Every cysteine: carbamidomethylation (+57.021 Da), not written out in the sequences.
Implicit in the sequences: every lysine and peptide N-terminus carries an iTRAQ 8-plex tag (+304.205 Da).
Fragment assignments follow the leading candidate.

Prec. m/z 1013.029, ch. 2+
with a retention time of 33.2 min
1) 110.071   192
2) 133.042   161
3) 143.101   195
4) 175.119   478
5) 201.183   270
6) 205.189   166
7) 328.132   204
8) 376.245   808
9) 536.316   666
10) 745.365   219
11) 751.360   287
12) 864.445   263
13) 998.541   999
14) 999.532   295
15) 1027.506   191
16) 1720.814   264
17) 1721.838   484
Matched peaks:
  175.119 y(1)
  536.316 y(4)
  376.245 b(1)
  751.360 b(4)
  864.445 b(5)
  1027.506 b(6)
  745.365 b(10)(2+)
  110.071 immonium H
  133.042 immonium C(cam)
Candidates:
* ACQSIYPLHDVYVR, fairly high
Mods: only the fixed ones; Elemental formula: C84[13C]7H141N24[15N]O25S; Monoisotopic mass: 2024.0456 Da; Matched intensity: 53%; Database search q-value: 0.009; Species: Ctenopharyngodon idella; Residues the ladder does not order: C2-S4, P7-D10, V11-V13

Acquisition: The enzyme used for digestion was trypsin. Spectra were acquired on Q Exactive.